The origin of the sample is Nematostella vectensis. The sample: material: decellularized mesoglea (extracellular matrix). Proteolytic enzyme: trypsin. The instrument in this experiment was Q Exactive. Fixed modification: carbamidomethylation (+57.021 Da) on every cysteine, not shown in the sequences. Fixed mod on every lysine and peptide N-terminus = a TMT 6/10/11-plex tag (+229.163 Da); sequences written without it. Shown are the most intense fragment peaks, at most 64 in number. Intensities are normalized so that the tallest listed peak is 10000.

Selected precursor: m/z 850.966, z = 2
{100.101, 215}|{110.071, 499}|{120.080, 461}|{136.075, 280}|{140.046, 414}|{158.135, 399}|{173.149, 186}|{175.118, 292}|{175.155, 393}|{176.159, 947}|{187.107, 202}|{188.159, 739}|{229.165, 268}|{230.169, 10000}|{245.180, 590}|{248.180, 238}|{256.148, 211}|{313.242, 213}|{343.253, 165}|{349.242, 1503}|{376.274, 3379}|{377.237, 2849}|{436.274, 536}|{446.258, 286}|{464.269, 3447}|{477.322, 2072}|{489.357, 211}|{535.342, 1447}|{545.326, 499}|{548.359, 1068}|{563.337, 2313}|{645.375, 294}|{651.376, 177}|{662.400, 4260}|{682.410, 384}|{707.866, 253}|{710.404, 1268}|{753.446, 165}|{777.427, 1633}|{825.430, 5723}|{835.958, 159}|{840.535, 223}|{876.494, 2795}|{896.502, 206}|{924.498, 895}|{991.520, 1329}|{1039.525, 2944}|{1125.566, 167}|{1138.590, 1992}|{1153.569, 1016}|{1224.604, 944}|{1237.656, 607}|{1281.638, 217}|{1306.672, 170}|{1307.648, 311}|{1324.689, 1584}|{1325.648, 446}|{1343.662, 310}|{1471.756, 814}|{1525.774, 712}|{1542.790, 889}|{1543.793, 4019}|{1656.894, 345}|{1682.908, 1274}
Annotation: y1 +K at 376.274 | y2 +T at 477.322 | y3 +A at 548.359 | y4 +N at 662.400 | y5 +D at 777.427 | y6 +V at 876.494 | y7 +D at 991.520 | y8 +F at 1138.590 | y9 +V at 1237.656 | y10 +S at 1324.689 | b1 +F at 377.237 | b2 +S at 464.269 | b3 +V at 563.337 | b4 +F at 710.404 | b5 +D at 825.430 | b6 +V at 924.498 | b7 +D at 1039.525 | b8 +N at 1153.569 | b9 +A at 1224.604 | b10 +T at 1325.648 | y4-17 at 645.375 | y10-18 at 1306.672 | b2-18 at 446.258 | b3-18 at 545.326 | b10-18 at 1307.648 | a1 at 349.242 | a2 at 436.274 | a3 at 535.342 | a4 at 682.410 | a6 at 896.502 | a8 at 1125.566 | int. SV at 187.107 | imm(F) at 120.080 | cleaved tag at 230.169
Rank 1: FSVFDVDNATK
Match confidence: almost certain
Other candidates: nothing close
Chemical formula: C72[13C]8H123N15[15N]2O23
Calculated monoisotopic mass: 1699.9187 Da
Cleavages seen: 10 of 10
Protein's organism: Nematostella vectensis
Neutral mass: 1699.917 Da
Residues the ladder does not order: none